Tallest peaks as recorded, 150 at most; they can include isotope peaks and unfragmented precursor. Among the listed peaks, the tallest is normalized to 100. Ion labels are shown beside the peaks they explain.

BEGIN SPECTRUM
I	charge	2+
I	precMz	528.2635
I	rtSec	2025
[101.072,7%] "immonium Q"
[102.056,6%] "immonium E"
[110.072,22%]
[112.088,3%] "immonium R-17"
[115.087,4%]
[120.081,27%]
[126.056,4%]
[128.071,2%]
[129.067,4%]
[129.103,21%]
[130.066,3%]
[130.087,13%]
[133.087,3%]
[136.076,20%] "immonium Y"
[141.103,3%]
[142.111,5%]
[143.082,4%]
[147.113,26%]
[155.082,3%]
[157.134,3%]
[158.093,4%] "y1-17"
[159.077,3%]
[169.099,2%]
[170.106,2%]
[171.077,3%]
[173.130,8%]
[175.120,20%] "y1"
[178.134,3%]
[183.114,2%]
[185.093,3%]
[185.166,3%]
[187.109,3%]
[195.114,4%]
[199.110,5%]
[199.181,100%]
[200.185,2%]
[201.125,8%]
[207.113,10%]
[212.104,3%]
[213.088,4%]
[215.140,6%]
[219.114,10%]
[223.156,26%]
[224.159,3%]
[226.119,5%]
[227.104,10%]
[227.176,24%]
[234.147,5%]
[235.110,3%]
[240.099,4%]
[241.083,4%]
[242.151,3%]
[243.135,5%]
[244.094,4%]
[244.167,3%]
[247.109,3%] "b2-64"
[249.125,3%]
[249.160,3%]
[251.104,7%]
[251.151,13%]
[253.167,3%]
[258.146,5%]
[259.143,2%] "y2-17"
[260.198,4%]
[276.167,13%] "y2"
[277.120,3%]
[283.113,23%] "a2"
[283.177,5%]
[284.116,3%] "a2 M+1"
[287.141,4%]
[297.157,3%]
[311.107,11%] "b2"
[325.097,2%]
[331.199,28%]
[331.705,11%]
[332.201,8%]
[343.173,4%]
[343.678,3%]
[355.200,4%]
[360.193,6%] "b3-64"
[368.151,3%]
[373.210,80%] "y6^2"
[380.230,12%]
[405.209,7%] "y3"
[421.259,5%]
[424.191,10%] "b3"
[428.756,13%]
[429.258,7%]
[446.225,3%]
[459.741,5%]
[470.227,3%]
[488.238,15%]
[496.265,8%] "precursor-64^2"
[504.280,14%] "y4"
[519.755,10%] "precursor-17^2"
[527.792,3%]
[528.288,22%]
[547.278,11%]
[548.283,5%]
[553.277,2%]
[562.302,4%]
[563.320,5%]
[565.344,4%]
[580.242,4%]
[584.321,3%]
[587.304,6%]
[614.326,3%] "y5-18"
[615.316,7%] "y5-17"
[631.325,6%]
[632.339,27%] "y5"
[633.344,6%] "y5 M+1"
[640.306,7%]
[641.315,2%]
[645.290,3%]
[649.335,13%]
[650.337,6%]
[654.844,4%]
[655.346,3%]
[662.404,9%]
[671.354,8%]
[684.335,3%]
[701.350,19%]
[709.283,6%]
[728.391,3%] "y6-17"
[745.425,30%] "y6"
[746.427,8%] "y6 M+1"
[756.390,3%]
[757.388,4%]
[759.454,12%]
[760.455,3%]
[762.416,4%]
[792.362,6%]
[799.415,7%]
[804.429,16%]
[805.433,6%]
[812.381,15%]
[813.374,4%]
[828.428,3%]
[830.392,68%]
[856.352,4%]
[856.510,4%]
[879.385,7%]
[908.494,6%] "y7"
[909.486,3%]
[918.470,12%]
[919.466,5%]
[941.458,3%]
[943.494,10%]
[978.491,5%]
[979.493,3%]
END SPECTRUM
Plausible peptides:
1. M[Oxidation]YLQVETR | very high
Modifications: oxidation on M1
Molecular formula: C45H74N12O15S
Calculated monoisotopic mass: 1054.5117 Da
Error: +0.7 ppm
Bond coverage: 7 of 7
From protein: Cytochrome b-245 chaperone 1 (CYBC1, Q9BQA9)
Probable co-eluting peptide: QEQSYFVR (2+, m/z 528.76): 421.259 = y3, 584.321 = y4, 671.354 = y5, 799.415 = y6

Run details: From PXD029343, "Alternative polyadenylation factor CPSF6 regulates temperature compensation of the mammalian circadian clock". The biological material was derived from Homo sapiens. The sample: strain: U-2 OS; material: cells. Proteins were digested with trypsin. These are HCD spectra acquired on Q Exactive HF.